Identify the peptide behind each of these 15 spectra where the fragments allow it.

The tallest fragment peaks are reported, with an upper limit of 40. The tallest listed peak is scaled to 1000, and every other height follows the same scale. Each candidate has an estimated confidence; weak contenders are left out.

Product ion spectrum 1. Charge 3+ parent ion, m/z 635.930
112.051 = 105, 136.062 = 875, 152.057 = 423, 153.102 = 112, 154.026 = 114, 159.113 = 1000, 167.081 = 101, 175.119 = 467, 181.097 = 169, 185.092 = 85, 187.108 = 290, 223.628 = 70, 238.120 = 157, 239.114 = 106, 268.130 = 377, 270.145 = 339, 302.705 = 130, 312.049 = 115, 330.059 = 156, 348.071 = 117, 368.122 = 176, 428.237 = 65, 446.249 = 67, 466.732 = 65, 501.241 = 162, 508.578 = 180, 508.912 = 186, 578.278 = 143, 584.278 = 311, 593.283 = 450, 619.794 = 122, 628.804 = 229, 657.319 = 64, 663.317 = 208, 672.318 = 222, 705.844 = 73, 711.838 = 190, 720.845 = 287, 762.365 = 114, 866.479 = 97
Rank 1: SVT(ph)PSAPSS(ph)VTNGDRDR (favoured, 70%) / SVT(ph)PSAPS(ph)SVTNGDRDR (outside chance, 10%) / S(ph)VTPSAPSS(ph)VTNGDRDR (outside chance, 10%) / SVT(ph)PSAPSSVT(ph)NGDRDR (outside chance, 5%)
The site of the modification is ambiguous.
Measured neutral mass: 1904.768 Da
Ions assigned (top candidate):
112.051 = 105 "?", 136.062 = 875 "?", 152.057 = 423 "?", 153.102 = 112 "?", 154.026 = 114 "?", 159.113 = 1000 "a2", 167.081 = 101 "internal-PS-H2O", 175.119 = 467 "y1", 181.097 = 169 "?", 185.092 = 85 "internal-PS", 187.108 = 290 "b2", 223.628 = 70 "y3 2+", 238.120 = 157 "?", 239.114 = 106 "?", 268.130 = 377 "?", 270.145 = 339 "b3-H3PO4", 302.705 = 130 "?", 312.049 = 115 "?", 330.059 = 156 "?", 348.071 = 117 "?", 368.122 = 176 "b3", 428.237 = 65 "y3-H2O", 446.249 = 67 "y3", 466.732 = 65 "y8 2+", 501.241 = 162 "y9-H3PO4 2+", 508.578 = 180 "?", 508.912 = 186 "?", 578.278 = 143 "?", 584.278 = 311 "?", 593.283 = 450 "y11-H3PO4 2+", 619.794 = 122 "?", 628.804 = 229 "y12-H3PO4 2+", 657.319 = 64 "?", 663.317 = 208 "?", 672.318 = 222 "y13-H3PO4 2+", 705.844 = 73 "?", 711.838 = 190 "?", 720.845 = 287 "y14-H3PO4 2+", 762.365 = 114 "?", 866.479 = 97 "?"

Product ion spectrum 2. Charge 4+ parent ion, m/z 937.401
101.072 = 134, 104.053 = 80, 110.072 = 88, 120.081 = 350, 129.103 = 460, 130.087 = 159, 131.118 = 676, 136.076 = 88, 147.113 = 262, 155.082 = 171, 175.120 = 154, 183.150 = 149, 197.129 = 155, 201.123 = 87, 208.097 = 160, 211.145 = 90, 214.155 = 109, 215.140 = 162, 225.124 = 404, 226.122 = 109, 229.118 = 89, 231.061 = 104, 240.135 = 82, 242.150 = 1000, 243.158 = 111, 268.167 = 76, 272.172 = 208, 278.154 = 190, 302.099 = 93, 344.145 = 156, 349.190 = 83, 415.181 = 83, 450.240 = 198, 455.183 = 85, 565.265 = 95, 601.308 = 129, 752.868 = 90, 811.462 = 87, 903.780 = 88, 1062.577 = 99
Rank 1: no reliable match
Measured neutral mass: 3745.575 Da

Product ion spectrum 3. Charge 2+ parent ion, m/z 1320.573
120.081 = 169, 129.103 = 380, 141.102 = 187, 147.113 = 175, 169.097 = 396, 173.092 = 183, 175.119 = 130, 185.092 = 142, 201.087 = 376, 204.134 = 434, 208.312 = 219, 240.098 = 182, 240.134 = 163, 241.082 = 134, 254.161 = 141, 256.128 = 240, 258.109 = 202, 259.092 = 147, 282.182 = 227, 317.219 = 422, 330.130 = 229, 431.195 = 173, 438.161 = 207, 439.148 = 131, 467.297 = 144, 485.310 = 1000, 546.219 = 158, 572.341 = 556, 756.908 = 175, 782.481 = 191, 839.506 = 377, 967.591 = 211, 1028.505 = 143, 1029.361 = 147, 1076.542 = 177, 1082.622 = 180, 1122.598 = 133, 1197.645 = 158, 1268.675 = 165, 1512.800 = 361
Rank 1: AEEQS(ph)EEEDPFADDKGPISPALGK as its M+1 isotope (secure, 99%)
Formula: C109H168N27O47P | Measured neutral mass: 2639.131 Da (M+1 peak) | Residues the ladder does not order: A1-E2, Q4-D9, P10-F11, P17-I18, P20-A21
Ions assigned:
120.081 = 169 "imm. F", 129.103 = 380 "y1-H2O", 141.102 = 187 "internal-PA-CO", 147.113 = 175 "y1", 169.097 = 396 "internal-PA", 173.092 = 183 "a2", 175.119 = 130 "?", 185.092 = 142 "internal-SP", 201.087 = 376 "b2", 204.134 = 434 "y2", 208.312 = 219 "?", 240.098 = 182 "internal-EQ-H2O", 240.134 = 163 "?", 241.082 = 134 "internal-EE-H2O", 254.161 = 141 "?", 256.128 = 240 "internal-SPA", 258.109 = 202 "internal-EQ", 259.092 = 147 "internal-EE", 282.182 = 227 "internal-PAL", 317.219 = 422 "y3", 330.130 = 229 "b3", 431.195 = 173 "internal-DPFA", 438.161 = 207 "?", 439.148 = 131 "?", 467.297 = 144 "?", 485.310 = 1000 "y5", 546.219 = 158 "internal-PFADD", 572.341 = 556 "y6", 756.908 = 175 "y15 2+", 782.481 = 191 "y8", 839.506 = 377 "y9", 967.591 = 211 "y10", 1028.505 = 143 "?", 1029.361 = 147 "b9-H3PO4", 1076.542 = 177 "?", 1082.622 = 180 "y11", 1122.598 = 133 "?", 1197.645 = 158 "y12", 1268.675 = 165 "y13", 1512.800 = 361 "y15"

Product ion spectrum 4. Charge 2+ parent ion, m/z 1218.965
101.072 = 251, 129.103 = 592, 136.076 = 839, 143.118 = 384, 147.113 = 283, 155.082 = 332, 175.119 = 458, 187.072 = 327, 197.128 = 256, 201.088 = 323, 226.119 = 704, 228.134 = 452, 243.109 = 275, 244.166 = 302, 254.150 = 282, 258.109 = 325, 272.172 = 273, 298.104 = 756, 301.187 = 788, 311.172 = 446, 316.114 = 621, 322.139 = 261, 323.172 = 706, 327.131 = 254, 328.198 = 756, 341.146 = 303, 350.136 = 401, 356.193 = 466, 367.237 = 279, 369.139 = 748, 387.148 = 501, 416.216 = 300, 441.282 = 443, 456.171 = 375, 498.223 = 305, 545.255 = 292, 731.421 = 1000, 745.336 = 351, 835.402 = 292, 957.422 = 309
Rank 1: unassigned
Measured neutral mass: 2435.915 Da

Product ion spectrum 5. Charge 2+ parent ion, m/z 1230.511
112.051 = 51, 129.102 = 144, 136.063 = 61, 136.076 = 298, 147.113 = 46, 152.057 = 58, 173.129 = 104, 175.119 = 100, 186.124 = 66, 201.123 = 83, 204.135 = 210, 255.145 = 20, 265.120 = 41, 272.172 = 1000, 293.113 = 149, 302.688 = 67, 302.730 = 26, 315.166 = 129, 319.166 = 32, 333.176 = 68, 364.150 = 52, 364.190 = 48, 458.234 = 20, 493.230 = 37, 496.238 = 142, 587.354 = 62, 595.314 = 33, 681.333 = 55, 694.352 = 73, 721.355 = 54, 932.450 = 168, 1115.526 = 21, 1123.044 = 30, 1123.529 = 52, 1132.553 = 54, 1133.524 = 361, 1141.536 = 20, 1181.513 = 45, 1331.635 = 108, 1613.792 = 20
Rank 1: unknown
Measured neutral mass: 2459.007 Da

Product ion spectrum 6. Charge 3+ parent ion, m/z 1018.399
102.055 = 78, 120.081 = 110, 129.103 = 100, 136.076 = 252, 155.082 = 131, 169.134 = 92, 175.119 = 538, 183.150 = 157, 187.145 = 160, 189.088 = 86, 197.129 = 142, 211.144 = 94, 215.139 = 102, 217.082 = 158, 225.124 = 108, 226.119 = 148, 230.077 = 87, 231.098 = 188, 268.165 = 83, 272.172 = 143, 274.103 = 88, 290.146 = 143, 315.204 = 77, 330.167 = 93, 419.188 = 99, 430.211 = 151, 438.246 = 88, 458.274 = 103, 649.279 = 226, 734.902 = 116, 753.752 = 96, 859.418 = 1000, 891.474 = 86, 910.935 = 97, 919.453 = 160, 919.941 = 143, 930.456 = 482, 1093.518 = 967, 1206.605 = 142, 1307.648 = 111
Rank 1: unknown
Measured neutral mass: 3052.175 Da

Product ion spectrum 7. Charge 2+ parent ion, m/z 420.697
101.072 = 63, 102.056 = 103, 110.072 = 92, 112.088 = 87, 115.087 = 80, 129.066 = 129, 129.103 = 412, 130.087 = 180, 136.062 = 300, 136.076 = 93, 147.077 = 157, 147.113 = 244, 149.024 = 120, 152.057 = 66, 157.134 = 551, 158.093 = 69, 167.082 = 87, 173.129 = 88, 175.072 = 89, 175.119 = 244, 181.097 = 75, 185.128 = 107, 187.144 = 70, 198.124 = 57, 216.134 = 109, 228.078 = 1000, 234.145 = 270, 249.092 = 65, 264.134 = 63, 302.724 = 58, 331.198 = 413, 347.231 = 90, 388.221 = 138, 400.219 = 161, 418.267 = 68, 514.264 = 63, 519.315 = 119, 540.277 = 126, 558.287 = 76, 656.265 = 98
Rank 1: ALGTS(ph)PSK (probable, 90%) / ALGT(ph)SPSK (outside chance, 5%)
The site of the modification is ambiguous.
Formula: C32H58N9O15P | Measured neutral mass: 839.379 Da | Residues the ladder does not order: A1-L2, G3-S5
Ions assigned (top candidate):
101.072 = 63 "?", 102.056 = 103 "?", 110.072 = 92 "?", 112.088 = 87 "?", 115.087 = 80 "?", 129.066 = 129 "?", 129.103 = 412 "y1-H2O", 130.087 = 180 "y1-NH3", 136.062 = 300 "?", 136.076 = 93 "?", 147.077 = 157 "?", 147.113 = 244 "y1", 149.024 = 120 "?", 152.057 = 66 "?", 157.134 = 551 "a2", 158.093 = 69 "?", 167.082 = 87 "?", 173.129 = 88 "?", 175.072 = 89 "?", 175.119 = 244 "?", 181.097 = 75 "?", 185.128 = 107 "b2", 187.144 = 70 "?", 198.124 = 57 "?", 216.134 = 109 "y2-H2O", 228.078 = 1000 "?", 234.145 = 270 "y2", 249.092 = 65 "?", 264.134 = 63 "?", 302.724 = 58 "?", 331.198 = 413 "y3", 347.231 = 90 "?", 388.221 = 138 "?", 400.219 = 161 "y4-H3PO4", 418.267 = 68 "?", 514.264 = 63 "?", 519.315 = 119 "?", 540.277 = 126 "?", 558.287 = 76 "y6-H3PO4", 656.265 = 98 "y6"

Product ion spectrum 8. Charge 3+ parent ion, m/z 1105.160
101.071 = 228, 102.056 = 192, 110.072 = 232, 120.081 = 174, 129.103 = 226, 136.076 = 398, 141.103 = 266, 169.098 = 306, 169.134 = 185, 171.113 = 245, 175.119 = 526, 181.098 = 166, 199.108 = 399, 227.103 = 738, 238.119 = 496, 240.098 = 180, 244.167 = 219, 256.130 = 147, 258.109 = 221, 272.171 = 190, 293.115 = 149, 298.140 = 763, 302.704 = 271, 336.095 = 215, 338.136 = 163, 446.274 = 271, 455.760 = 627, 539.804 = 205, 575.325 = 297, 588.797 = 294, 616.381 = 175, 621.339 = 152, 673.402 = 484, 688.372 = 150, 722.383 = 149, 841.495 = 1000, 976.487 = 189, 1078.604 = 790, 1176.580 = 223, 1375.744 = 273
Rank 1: unknown
Measured neutral mass: 3312.458 Da

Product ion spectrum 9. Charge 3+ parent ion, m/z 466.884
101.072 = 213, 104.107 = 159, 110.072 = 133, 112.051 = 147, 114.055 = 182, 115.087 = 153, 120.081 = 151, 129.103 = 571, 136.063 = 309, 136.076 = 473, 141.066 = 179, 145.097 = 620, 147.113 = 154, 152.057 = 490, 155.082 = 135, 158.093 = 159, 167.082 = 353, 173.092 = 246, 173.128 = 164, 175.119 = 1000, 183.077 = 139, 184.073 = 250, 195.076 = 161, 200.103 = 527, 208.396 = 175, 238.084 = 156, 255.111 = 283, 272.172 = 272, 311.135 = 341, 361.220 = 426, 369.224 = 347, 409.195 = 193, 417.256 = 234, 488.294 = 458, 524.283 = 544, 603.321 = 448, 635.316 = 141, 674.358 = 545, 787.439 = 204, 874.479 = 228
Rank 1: TAS(ph)NASLADANKR (favoured, 75%) / T(ph)ASNASLADANKR (outside chance, 15%) / TASNAS(ph)LADANKR (outside chance, 5%)
The site of the modification is ambiguous.
Measured neutral mass: 1397.630 Da
Ions assigned (top candidate):
101.072 = 213 "?", 104.107 = 159 "?", 110.072 = 133 "?", 112.051 = 147 "?", 114.055 = 182 "?", 115.087 = 153 "?", 120.081 = 151 "?", 129.103 = 571 "?", 136.063 = 309 "?", 136.076 = 473 "?", 141.066 = 179 "?", 145.097 = 620 "a2", 147.113 = 154 "?", 152.057 = 490 "?", 155.082 = 135 "b2-H2O", 158.093 = 159 "y1-NH3", 167.082 = 353 "?", 173.092 = 246 "b2", 173.128 = 164 "?", 175.119 = 1000 "y1", 183.077 = 139 "?", 184.073 = 250 "?", 195.076 = 161 "?", 200.103 = 527 "?", 208.396 = 175 "?", 238.084 = 156 "?", 255.111 = 283 "?", 272.172 = 272 "?", 311.135 = 341 "?", 361.220 = 426 "?", 369.224 = 347 "?", 409.195 = 193 "?", 417.256 = 234 "y3", 488.294 = 458 "y4", 524.283 = 544 "?", 603.321 = 448 "y5", 635.316 = 141 "?", 674.358 = 545 "y6", 787.439 = 204 "y7", 874.479 = 228 "y8"

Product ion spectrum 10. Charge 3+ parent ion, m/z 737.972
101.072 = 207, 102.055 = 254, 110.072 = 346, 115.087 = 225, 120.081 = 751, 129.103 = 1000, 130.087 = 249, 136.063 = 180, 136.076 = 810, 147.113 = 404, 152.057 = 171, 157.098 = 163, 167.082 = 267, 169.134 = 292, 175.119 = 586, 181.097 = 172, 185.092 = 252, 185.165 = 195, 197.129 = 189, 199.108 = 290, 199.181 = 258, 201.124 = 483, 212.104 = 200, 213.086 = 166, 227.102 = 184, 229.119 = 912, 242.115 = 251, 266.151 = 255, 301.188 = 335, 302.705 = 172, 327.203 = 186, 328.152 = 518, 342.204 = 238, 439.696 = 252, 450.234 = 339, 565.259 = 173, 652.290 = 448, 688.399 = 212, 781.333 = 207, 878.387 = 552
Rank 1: no peptide assigned
Measured neutral mass: 2210.894 Da

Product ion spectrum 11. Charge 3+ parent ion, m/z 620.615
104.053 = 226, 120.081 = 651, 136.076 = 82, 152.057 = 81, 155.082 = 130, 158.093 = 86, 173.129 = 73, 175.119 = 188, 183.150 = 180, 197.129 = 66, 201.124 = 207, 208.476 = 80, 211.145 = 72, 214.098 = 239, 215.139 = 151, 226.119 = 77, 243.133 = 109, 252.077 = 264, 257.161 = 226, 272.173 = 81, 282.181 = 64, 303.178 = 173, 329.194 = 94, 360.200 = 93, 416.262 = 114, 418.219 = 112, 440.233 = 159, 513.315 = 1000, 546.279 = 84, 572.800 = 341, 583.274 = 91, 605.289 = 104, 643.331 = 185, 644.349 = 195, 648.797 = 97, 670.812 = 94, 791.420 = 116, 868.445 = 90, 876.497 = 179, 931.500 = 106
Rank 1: unknown
Measured neutral mass: 1858.823 Da

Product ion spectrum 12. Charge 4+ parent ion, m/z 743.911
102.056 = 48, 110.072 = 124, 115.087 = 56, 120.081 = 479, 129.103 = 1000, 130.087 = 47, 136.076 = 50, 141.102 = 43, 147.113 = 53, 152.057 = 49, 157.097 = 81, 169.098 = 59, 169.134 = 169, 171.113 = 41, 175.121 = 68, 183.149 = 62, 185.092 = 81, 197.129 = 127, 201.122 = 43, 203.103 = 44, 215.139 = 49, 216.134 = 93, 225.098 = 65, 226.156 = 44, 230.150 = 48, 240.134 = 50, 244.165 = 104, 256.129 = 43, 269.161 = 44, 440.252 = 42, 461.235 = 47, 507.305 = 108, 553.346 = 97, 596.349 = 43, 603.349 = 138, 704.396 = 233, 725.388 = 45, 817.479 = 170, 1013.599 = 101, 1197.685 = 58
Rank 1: unidentified
Measured neutral mass: 2971.615 Da

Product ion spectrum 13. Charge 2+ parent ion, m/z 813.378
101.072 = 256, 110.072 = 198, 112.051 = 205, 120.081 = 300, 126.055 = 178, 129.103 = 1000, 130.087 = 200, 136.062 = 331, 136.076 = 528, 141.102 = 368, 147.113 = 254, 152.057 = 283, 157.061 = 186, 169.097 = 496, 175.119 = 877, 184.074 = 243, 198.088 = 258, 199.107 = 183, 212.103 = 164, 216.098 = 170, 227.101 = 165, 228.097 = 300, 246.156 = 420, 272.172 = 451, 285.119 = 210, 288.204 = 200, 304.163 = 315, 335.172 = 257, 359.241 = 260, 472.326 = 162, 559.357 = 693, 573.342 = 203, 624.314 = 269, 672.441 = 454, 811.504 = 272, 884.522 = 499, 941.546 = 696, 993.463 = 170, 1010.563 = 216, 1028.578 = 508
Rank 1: SS(ph)AGSQSGPDISLLAR (uncertain, 60%) / S(ph)SAGSQSGPDISLLAR (outside chance, 20%) / SSAGS(ph)QSGPDISLLAR (outside chance, 15%)
The site of the modification is ambiguous.
Measured neutral mass: 1624.741 Da
Ions assigned (top candidate):
101.072 = 256 "imm. Q", 110.072 = 198 "?", 112.051 = 205 "?", 120.081 = 300 "?", 126.055 = 178 "?", 129.103 = 1000 "?", 130.087 = 200 "?", 136.062 = 331 "?", 136.076 = 528 "?", 141.102 = 368 "?", 147.113 = 254 "?", 152.057 = 283 "?", 157.061 = 186 "b2-H3PO4", 169.097 = 496 "?", 175.119 = 877 "y1", 184.074 = 243 "?", 198.088 = 258 "internal-SQ-H2O", 199.107 = 183 "?", 212.103 = 164 "?", 216.098 = 170 "internal-SQ", 227.101 = 165 "?", 228.097 = 300 "b3-H3PO4", 246.156 = 420 "y2", 272.172 = 451 "?", 285.119 = 210 "b4-H3PO4", 288.204 = 200 "?", 304.163 = 315 "?", 335.172 = 257 "?", 359.241 = 260 "y3", 472.326 = 162 "y4", 559.357 = 693 "y5", 573.342 = 203 "?", 624.314 = 269 "?", 672.441 = 454 "y6", 811.504 = 272 "?", 884.522 = 499 "y8", 941.546 = 696 "y9", 993.463 = 170 "?", 1010.563 = 216 "y10-H2O", 1028.578 = 508 "y10"

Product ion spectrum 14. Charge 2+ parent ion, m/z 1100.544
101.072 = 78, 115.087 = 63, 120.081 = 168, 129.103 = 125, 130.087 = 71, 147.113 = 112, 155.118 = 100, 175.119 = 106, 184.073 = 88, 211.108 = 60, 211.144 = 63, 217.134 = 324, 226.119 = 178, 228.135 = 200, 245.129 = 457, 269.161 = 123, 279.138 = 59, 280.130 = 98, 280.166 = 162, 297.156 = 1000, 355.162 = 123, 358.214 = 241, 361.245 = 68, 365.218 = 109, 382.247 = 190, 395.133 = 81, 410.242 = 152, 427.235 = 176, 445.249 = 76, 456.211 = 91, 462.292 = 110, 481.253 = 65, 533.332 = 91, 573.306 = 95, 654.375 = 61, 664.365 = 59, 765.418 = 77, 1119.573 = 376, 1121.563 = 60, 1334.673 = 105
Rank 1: INS(ph)LPFLSQPQETMATTIK as its M+1 isotope (secure, 99%)
Formula: C94H156N23O33PS | Measured neutral mass: 2199.073 Da (M+1 peak) | Residues the ladder does not order: I1-N2, L4-L7, S8-Q9, P10-E12, T17-I18
Ions assigned:
101.072 = 78 "imm. Q", 115.087 = 63 "?", 120.081 = 168 "imm. F", 129.103 = 125 "y1-H2O", 130.087 = 71 "y1-NH3", 147.113 = 112 "y1", 155.118 = 100 "?", 175.119 = 106 "?", 184.073 = 88 "?", 211.108 = 60 "b2-NH3", 211.144 = 63 "internal-LP", 217.134 = 324 "internal-PF-CO", 226.119 = 178 "internal-QP", 228.135 = 200 "b2", 245.129 = 457 "internal-PF", 269.161 = 123 "?", 279.138 = 59 "?", 280.130 = 98 "?", 280.166 = 162 "?", 297.156 = 1000 "b3-H3PO4", 355.162 = 123 "internal-PQE", 358.214 = 241 "internal-LPF", 361.245 = 68 "y3", 365.218 = 109 "?", 382.247 = 190 "?", 395.133 = 81 "b3", 410.242 = 152 "b4-H3PO4", 427.235 = 176 "?", 445.249 = 76 "internal-PFLS", 456.211 = 91 "internal-PQET", 462.292 = 110 "y4", 481.253 = 65 "?", 533.332 = 91 "y5", 573.306 = 95 "internal-PFLSQ", 654.375 = 61 "?", 664.365 = 59 "y6", 765.418 = 77 "y7", 1119.573 = 376 "y10", 1121.563 = 60 "?", 1334.673 = 105 "y12"

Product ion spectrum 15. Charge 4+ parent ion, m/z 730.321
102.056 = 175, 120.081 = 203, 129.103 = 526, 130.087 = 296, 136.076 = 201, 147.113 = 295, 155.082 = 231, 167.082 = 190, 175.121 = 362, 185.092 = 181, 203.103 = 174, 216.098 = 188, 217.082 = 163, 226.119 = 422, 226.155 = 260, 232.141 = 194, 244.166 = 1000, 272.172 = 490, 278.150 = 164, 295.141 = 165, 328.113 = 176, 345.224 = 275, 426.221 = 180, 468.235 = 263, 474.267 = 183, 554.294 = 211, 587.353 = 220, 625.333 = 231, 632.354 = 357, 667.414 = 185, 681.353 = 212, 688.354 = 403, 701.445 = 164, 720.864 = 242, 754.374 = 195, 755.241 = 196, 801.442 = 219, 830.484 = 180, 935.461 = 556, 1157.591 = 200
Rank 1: none found
Measured neutral mass: 2917.255 Da

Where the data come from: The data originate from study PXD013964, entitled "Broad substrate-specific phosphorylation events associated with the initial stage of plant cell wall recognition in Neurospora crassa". Taxon: Neurospora crassa. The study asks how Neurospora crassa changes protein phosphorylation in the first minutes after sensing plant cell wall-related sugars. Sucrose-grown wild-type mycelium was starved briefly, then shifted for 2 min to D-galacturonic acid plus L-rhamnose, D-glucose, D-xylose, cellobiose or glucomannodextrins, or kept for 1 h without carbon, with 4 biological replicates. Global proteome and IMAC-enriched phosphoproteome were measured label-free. Acquisition instrument: Q Exactive.